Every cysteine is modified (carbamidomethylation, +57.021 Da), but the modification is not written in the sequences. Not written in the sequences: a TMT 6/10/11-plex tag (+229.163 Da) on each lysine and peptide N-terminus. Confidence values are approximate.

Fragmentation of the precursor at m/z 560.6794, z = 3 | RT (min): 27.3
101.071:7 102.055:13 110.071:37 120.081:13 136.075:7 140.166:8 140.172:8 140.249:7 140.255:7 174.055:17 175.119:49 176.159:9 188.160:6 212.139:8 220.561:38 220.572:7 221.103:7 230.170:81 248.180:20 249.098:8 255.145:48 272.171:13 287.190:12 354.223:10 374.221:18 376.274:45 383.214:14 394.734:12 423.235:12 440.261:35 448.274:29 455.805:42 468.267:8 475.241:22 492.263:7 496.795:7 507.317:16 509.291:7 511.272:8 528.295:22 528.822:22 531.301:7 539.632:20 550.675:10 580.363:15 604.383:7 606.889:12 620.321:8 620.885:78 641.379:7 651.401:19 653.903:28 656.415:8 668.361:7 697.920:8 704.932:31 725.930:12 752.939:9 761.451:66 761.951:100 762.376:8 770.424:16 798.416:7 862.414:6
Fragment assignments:
102.055: imm E
175.119: y1
230.170: whole tag
255.145: y2-NH3
272.171: y2
287.190: b1
374.221: b2
423.235: y4-NH3
440.261: y4
455.805: y6²⁺
528.295: b4
620.885: b8²⁺
641.379: b5
653.903: y10²⁺
704.932: b10²⁺
770.424: b6
Sequence: GSPGIELKPAPR, 0.99
Mods: only the fixed ones; Theoretical neutral mass: 1679.0136 Da; Precursor error: +1.7 ppm; Bonds covered: 8 of 11; Protein's organism: Oceanidesulfovibrio marinus

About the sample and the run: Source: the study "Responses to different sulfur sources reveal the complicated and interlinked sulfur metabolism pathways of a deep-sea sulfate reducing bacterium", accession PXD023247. Sample organism: Oceanidesulfovibrio marinus. The sample: run type: fraction series; strain: CS1; material: cells. Enzyme used for proteolysis: trypsin. How were the spectra acquired? On Q Exactive Plus, using HCD.